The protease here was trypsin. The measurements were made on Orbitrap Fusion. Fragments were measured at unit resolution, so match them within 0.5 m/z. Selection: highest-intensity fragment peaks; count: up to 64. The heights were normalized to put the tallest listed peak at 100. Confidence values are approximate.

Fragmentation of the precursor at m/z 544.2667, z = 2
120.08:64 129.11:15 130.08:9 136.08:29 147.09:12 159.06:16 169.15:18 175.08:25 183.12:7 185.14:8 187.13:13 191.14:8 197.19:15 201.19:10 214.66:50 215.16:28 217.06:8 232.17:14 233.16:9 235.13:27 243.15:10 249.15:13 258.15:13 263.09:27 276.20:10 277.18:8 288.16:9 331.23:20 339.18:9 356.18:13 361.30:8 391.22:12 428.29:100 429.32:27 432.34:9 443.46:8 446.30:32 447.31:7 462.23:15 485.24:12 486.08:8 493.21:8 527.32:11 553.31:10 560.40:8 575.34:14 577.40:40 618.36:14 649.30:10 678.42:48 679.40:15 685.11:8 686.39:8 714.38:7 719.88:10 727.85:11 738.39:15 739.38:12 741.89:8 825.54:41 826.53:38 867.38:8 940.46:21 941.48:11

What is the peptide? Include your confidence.
FDFTMGLTR, probability 99%

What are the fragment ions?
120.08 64 ?
129.11 15 ?
130.08 9 ?
136.08 29 ?
147.09 12 ?
159.06 16 ?
169.15 18 ?
175.08 25 y1
183.12 7 ?
185.14 8 ?
187.13 13 ?
191.14 8 ?
197.19 15 ?
201.19 10 ?
214.66 50 y4-H2O^2
215.16 28 ?
217.06 8 ?
232.17 14 ?
233.16 9 ?
235.13 27 a2
243.15 10 ?
249.15 13 ?
258.15 13 y2-H2O
263.09 27 b2
276.20 10 y2
277.18 8 ?
288.16 9 ?
331.23 20 ?
339.18 9 ?
356.18 13 ?
361.30 8 ?
391.22 12 ?
428.29 100 ?
429.32 27 ?
432.34 9 ?
443.46 8 ?
446.30 32 y4
447.31 7 y4 M+1
462.23 15 ?
485.24 12 ?
486.08 8 ?
493.21 8 b4-H2O
527.32 11 ?
553.31 10 ?
560.40 8 y5-NH3
575.34 14 ?
577.40 40 y5
618.36 14 ?
649.30 10 ?
678.42 48 y6
679.40 15 y6 M+1
685.11 8 ?
686.39 8 ?
714.38 7 ?
719.88 10 ?
727.85 11 ?
738.39 15 ?
739.38 12 ?
741.89 8 ?
825.54 41 y7
826.53 38 ?
867.38 8 ?
940.46 21 y8
941.48 11 y8 M+1

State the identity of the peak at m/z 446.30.
m/z 446.30 = y4; the last 4 residues (GLTR), charge 1+.